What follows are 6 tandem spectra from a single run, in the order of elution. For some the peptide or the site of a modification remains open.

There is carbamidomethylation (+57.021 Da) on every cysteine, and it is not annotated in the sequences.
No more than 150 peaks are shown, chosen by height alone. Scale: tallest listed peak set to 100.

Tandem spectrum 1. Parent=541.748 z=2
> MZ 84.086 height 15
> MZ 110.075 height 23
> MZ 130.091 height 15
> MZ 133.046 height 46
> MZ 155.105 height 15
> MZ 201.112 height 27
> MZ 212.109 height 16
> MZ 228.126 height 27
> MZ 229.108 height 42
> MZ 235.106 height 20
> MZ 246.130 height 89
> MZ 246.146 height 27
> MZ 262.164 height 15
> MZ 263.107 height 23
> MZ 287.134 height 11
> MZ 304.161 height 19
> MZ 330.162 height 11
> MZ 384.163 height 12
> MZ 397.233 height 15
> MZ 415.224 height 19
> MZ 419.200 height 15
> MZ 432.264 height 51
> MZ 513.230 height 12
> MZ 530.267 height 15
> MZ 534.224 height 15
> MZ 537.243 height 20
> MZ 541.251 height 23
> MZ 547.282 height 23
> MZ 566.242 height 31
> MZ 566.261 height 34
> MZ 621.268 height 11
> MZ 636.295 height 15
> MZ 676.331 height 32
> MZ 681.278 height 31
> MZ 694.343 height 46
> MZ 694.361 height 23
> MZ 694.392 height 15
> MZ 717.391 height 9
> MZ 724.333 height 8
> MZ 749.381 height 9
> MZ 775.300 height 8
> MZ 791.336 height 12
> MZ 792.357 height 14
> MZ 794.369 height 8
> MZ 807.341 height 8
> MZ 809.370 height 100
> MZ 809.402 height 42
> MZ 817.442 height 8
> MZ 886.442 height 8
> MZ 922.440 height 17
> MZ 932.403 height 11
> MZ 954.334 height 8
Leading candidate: CLDFDREK
How sure: very high, 99%
Bonds covered: 5 of 7
What each peak is:
y3: 432.264
y4: 547.282
y5: 694.361
y6: 809.370
b6: 807.341
y3-17: 415.224
y4-17: 530.267
y5-18: 676.331
y6-17: 792.357
a2: 246.130
FDR internal: 419.200

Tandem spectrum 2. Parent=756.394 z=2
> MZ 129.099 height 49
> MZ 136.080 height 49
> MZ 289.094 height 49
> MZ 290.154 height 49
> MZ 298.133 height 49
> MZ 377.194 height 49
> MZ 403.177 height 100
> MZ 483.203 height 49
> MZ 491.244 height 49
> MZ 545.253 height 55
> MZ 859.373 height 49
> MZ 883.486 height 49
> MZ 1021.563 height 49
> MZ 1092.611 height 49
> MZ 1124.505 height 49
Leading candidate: APNHAVSFNDAIKK
How sure: low, 60%
What each peak is:
y9: 1021.563
y10: 1092.611
b5: 491.244
b11: 1124.505
b4-17: 403.177

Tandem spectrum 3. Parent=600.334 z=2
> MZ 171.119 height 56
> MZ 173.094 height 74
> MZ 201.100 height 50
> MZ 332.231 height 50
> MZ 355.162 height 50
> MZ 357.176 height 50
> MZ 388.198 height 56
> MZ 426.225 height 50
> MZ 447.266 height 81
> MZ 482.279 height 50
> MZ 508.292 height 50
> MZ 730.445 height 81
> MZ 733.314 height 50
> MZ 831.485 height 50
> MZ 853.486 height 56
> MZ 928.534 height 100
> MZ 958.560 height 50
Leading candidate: EAAPTGLLDGKK
How sure: high, 90%
Bonds covered: 4 of 11
What each peak is:
y3: 332.231
y7: 730.445
y8: 831.485
y9: 928.534
a2: 173.094

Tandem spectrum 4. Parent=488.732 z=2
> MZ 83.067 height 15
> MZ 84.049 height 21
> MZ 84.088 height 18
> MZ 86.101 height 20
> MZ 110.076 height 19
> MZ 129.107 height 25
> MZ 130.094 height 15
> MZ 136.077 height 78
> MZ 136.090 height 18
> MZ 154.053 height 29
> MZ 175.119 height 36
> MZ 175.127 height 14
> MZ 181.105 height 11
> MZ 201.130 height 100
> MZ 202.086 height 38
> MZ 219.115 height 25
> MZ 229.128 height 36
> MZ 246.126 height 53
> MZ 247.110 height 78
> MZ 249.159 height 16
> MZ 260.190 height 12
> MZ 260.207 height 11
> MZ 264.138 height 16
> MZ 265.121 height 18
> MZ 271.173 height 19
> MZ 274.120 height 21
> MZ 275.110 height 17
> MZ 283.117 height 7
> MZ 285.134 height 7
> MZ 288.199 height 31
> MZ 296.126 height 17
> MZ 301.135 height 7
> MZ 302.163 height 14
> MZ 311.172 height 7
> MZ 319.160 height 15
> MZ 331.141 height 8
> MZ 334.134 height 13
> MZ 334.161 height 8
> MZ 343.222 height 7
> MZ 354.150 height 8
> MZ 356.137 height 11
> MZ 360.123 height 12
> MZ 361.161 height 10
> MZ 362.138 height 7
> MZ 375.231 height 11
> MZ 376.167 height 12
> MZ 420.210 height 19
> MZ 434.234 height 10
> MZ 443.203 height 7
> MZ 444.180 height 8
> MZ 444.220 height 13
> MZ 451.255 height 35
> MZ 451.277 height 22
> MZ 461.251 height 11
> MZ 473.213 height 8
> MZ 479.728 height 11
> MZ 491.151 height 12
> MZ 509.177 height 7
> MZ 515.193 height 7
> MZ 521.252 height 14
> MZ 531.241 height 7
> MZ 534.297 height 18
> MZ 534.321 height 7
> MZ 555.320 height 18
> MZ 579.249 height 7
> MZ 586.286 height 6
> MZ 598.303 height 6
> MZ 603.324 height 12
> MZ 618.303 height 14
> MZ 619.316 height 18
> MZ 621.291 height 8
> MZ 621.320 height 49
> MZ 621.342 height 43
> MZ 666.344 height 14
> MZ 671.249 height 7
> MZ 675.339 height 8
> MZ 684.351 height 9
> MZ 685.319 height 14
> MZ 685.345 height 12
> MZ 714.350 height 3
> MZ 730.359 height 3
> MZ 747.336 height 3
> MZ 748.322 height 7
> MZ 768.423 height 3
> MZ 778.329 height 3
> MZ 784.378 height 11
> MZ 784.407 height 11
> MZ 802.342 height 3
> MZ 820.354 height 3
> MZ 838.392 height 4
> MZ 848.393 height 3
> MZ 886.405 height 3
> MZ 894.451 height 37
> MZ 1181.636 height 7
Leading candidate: QYSM(+15.99)YLR
How sure: very high, 98%
Bonds covered: 5 of 6
What each peak is:
y1: 175.119
y2: 288.199
y4: 598.303
y5: 685.345
y6: 848.393
b6: 802.342
y2-17: 271.173
y3-17: 434.234
y5-18^2+: 334.161
b2-18: 274.120
b3-17: 362.138
b4-17: 509.177
b5-18: 671.249
a2: 264.138
prec-18^2+: 479.728
imm Y: 136.077

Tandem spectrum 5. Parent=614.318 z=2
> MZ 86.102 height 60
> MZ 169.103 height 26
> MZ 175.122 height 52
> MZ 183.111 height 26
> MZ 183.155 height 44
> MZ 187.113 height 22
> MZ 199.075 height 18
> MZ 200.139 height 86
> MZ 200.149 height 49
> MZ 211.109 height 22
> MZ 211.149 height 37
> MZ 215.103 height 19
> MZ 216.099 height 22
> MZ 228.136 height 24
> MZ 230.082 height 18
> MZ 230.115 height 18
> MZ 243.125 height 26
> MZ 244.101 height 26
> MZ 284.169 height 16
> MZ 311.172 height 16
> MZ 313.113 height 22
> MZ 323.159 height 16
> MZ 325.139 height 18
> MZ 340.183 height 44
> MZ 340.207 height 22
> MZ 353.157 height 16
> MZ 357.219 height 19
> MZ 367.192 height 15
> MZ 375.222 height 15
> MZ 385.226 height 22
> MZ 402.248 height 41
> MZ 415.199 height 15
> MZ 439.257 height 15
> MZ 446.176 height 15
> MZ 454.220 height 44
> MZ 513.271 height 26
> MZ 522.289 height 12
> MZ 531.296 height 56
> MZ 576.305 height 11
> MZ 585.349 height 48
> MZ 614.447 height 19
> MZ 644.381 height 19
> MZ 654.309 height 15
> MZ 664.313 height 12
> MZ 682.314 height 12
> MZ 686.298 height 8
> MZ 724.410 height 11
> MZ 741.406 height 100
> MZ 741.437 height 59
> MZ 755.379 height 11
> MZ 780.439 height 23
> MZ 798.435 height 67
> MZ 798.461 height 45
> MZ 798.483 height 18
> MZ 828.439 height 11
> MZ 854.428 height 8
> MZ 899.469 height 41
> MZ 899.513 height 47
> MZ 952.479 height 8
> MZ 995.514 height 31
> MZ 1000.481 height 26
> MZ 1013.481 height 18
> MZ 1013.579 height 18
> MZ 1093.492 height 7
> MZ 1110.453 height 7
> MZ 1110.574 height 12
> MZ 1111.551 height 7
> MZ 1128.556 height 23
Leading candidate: VDNTGPLENIR
How sure: very high, 99%
Bonds covered: 9 of 10
What each peak is:
y1: 175.122
y3: 402.248
y4: 531.296
y5: 644.381
y6: 741.437
y7: 798.435
y8: 899.513
y10: 1128.556
b2: 215.103
y3-17: 385.226
y4-18: 513.271
y6-17: 724.410
y7-18: 780.439
y9-18: 995.514
y10-18: 1110.574
y10-17: 1111.551

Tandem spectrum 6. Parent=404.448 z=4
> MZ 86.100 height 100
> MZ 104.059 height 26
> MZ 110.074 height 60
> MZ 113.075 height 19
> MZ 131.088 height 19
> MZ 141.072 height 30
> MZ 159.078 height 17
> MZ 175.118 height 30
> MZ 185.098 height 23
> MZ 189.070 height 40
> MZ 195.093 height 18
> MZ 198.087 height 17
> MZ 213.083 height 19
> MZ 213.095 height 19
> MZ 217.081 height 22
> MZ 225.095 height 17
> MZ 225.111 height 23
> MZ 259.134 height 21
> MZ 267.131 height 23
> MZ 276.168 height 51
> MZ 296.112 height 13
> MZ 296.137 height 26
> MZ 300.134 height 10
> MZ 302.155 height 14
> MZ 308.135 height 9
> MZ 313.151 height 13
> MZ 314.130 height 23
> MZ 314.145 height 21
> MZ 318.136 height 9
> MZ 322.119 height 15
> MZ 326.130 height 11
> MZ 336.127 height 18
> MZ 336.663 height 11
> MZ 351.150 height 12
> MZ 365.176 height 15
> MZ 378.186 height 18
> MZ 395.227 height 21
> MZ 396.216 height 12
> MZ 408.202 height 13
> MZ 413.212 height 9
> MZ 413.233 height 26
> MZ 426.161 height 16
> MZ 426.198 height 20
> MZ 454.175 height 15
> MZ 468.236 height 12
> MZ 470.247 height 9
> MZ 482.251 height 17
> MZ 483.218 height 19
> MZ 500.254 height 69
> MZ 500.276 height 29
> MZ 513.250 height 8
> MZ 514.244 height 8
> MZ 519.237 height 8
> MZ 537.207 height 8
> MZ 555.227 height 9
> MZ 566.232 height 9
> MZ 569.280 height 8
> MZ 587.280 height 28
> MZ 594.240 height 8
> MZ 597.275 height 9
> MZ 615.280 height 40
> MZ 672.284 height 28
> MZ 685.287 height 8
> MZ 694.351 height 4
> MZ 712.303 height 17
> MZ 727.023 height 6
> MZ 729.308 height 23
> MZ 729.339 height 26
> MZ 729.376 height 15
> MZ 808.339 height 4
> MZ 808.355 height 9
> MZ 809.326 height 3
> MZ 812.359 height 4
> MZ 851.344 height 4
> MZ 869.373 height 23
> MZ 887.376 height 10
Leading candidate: MGLPDTLGTGGDSHTR
How sure: very high, 99%
Bonds covered: 10 of 15
What each peak is:
y1: 175.118
y2: 276.168
y3: 413.233
y4: 500.254
y6^2+: 336.663
y7: 729.339
y7^2+: 365.176
b2: 189.070
b3: 302.155
b5: 514.244
b6: 615.280
y4-18: 482.251
y7-17: 712.303
y8-18: 812.359
y9-18: 869.373
b6-18: 597.275
imm H: 110.074

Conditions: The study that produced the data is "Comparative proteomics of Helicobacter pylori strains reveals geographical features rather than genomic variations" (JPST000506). Recorded for this sample: organism: Helicobacter pylori. For digestion, trypsin was used.